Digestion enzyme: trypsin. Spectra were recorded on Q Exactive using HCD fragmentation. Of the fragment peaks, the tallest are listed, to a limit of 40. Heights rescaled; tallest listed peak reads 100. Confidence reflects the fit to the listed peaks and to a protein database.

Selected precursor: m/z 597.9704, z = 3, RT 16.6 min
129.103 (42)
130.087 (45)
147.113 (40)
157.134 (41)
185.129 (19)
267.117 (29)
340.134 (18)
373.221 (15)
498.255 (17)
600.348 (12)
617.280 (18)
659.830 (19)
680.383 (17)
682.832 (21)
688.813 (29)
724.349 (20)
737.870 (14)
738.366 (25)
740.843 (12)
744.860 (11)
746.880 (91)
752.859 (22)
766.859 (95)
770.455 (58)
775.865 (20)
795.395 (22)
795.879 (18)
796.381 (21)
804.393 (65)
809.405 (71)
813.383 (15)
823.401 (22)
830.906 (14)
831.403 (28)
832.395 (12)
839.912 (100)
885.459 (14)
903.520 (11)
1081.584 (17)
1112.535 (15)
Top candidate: not identified
Measured neutral mass: 1790.889 Da